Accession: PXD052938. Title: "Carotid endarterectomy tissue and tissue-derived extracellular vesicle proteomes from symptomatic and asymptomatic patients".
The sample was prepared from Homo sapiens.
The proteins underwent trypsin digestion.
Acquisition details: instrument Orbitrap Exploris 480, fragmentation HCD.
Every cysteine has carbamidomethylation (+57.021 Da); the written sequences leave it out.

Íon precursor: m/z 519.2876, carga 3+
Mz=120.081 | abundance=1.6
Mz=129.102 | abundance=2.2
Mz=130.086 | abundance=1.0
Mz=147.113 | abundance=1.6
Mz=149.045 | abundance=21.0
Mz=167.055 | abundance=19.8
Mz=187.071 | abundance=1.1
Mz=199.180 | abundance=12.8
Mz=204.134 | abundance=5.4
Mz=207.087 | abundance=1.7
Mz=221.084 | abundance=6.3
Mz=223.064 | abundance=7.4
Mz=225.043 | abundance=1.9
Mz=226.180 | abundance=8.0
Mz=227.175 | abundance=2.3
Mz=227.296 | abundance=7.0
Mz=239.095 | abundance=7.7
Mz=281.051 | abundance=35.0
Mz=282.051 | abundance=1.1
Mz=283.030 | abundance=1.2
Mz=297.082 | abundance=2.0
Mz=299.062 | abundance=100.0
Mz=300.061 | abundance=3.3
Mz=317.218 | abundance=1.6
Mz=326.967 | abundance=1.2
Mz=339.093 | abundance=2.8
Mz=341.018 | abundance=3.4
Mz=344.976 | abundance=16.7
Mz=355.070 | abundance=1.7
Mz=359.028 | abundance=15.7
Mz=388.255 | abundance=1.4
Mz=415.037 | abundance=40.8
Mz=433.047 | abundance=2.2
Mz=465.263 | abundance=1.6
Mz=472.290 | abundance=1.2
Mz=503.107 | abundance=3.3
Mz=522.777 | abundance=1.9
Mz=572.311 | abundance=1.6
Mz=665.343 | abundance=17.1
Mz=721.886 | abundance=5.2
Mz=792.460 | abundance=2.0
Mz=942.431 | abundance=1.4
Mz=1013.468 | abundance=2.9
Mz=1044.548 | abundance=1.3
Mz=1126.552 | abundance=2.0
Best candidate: LLGEVDHYQLALGK
Confidence: very likely
Modifications: none; Formula: C71H114N18O21; Monoisotopic mass: 1554.8406 Da; Matched intensity: 16%; Bond coverage: 10 of 13; Protein: Ficolin-3 (FCN3, O75636); Location: 200-213; Taxon: Homo sapiens
Assignments:
Mz=120.081 | abundance=1.6 | label=?
Mz=129.102 | abundance=2.2 | label=y1-H2O
Mz=130.086 | abundance=1.0 | label=y1-NH3
Mz=147.113 | abundance=1.6 | label=y1
Mz=149.045 | abundance=21.0 | label=?
Mz=167.055 | abundance=19.8 | label=?
Mz=187.071 | abundance=1.1 | label=?
Mz=199.180 | abundance=12.8 | label=a2
Mz=204.134 | abundance=5.4 | label=y2
Mz=207.087 | abundance=1.7 | label=?
Mz=221.084 | abundance=6.3 | label=?
Mz=223.064 | abundance=7.4 | label=?
Mz=225.043 | abundance=1.9 | label=?
Mz=226.180 | abundance=8.0 | label=?
Mz=227.175 | abundance=2.3 | label=b2
Mz=227.296 | abundance=7.0 | label=?
Mz=239.095 | abundance=7.7 | label=?
Mz=281.051 | abundance=35.0 | label=?
Mz=282.051 | abundance=1.1 | label=?
Mz=283.030 | abundance=1.2 | label=?
Mz=297.082 | abundance=2.0 | label=?
Mz=299.062 | abundance=100.0 | label=?
Mz=300.061 | abundance=3.3 | label=?
Mz=317.218 | abundance=1.6 | label=y3
Mz=326.967 | abundance=1.2 | label=?
Mz=339.093 | abundance=2.8 | label=?
Mz=341.018 | abundance=3.4 | label=?
Mz=344.976 | abundance=16.7 | label=?
Mz=355.070 | abundance=1.7 | label=?
Mz=359.028 | abundance=15.7 | label=?
Mz=388.255 | abundance=1.4 | label=y4
Mz=415.037 | abundance=40.8 | label=?
Mz=433.047 | abundance=2.2 | label=?
Mz=465.263 | abundance=1.6 | label=y8²⁺
Mz=472.290 | abundance=1.2 | label=?
Mz=503.107 | abundance=3.3 | label=?
Mz=522.777 | abundance=1.9 | label=y9²⁺
Mz=572.311 | abundance=1.6 | label=y10²⁺
Mz=665.343 | abundance=17.1 | label=y12²⁺
Mz=721.886 | abundance=5.2 | label=y13²⁺
Mz=792.460 | abundance=2.0 | label=y7
Mz=942.431 | abundance=1.4 | label=?
Mz=1013.468 | abundance=2.9 | label=?
Mz=1044.548 | abundance=1.3 | label=y9
Mz=1126.552 | abundance=2.0 | label=?